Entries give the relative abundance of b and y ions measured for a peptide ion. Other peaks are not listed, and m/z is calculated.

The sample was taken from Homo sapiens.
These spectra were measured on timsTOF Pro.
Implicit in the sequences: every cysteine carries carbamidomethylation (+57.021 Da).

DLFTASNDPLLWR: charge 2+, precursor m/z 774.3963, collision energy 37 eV
361.198 | 88 = y2; 376.187 | 17 = b3; 474.282 | 11 = y3; 477.234 | 74 = b4
548.271 | 71 = b5; 587.366 | 47 = y4; 684.419 | 100 = y5; 799.446 | 71 = y6
913.489 | 17 = y7; 1000.521 | 6 = y8; 1071.558 | 49 = y9; 1172.606 | 39 = y10

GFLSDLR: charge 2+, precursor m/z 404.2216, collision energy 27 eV
288.203 | 35 = y2; 403.230 | 32 = y3; 490.262 | 77 = y4; 520.240 | 55 = b5
603.346 | 100 = y5

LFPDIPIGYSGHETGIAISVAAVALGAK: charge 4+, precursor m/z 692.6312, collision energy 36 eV
261.160 | 21 = b2; 275.171 | 25 = y3; 358.213 | 15 = b3; 388.255 | 15 = y4
459.293 | 23 = y5; 473.239 | 23 = b4; 558.361 | 36 = y6; 586.324 | 22 = b5
629.398 | 100 = y7; 649.332 | 36 = b12++; 700.435 | 38 = y8; 796.460 | 21 = b7
799.504 | 22 = y9; 876.486 | 31 = y19++; 886.536 | 44 = y10; 999.620 | 25 = y11
1043.071 | 24 = y22++; 1070.657 | 20 = y12; 1091.597 | 18 = y23++; 1297.658 | 8 = b12

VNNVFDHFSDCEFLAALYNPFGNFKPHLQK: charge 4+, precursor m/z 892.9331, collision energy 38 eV
328.162 | 37 = b3; 427.230 | 75 = b4; 622.367 | 55 = y5; 713.883 | 51 = y12++
750.462 | 83 = y6; 795.415 | 35 = y13++; 826.384 | 17 = b7; 887.475 | 99 = y15++
898.391 | 37 = b15++; 922.994 | 100 = y16++; 933.909 | 58 = b16++; 979.536 | 55 = y17++
1053.070 | 38 = y18++; 1068.595 | 37 = y9; 1312.716 | 5 = y11; 1464.585 | 16 = b12

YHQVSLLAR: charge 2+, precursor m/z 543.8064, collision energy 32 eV
246.156 | 45 = y2; 301.130 | 69 = b2; 429.188 | 58 = b3; 528.257 | 36 = b4
559.356 | 37 = y5; 615.289 | 33 = b5; 658.425 | 46 = y6; 786.483 | 100 = y7

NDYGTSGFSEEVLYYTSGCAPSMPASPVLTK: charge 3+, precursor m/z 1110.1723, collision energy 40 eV
361.245 | 95 = y3; 393.140 | 82 = b3; 551.210 | 62 = b5; 557.366 | 83 = y5
564.310 | 79 = y11++; 599.829 | 94 = y12++; 638.242 | 71 = b6; 644.398 | 62 = y6
679.844 | 65 = y13++; 695.263 | 63 = b7; 715.435 | 53 = y7; 812.488 | 18 = y8
842.332 | 66 = b8; 883.926 | 52 = y17++; 943.528 | 62 = y9; 965.458 | 100 = y18++
1030.560 | 62 = y10; 1127.613 | 89 = y11; 1187.449 | 47 = b11; 1200.577 | 84 = y22++
1286.517 | 48 = b12; 1358.681 | 48 = y13; 1399.601 | 78 = b13; 1415.702 | 45 = y14